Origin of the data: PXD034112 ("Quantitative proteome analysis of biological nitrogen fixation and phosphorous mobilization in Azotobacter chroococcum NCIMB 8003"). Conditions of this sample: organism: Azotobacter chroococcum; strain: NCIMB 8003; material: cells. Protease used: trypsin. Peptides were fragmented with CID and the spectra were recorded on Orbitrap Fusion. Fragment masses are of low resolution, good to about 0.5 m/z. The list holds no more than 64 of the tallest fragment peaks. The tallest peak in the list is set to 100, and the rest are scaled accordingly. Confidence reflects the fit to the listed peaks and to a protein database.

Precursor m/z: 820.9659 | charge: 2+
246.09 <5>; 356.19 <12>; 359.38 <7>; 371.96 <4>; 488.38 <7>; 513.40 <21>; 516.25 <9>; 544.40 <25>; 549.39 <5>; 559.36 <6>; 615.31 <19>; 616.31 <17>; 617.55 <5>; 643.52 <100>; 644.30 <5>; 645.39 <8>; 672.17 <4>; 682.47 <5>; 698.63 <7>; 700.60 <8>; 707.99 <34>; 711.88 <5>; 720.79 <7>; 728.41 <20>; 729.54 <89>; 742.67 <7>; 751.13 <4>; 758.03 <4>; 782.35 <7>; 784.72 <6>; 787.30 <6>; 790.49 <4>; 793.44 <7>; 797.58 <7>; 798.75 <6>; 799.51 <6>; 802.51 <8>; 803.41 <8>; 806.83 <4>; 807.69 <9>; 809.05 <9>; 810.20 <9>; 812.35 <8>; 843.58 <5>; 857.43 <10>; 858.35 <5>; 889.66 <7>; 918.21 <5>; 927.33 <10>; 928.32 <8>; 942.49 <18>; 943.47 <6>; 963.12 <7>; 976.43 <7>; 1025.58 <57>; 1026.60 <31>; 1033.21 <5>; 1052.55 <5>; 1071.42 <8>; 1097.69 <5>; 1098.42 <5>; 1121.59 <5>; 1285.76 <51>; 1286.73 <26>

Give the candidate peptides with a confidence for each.
LLEPYPAELAGQLAR
Match confidence: 99%

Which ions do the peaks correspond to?
246.09  y2
356.19  b3
513.40  y10^2
544.40  y5
615.31  y6
616.31  b5
643.52  y12^2
707.99  y13^2
728.41  y7
857.43  y8
858.35  y8+i
1025.58  y10
1097.69  b10
1285.76  y12
1286.73  y12+i

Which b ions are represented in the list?
b3, b5 and b10.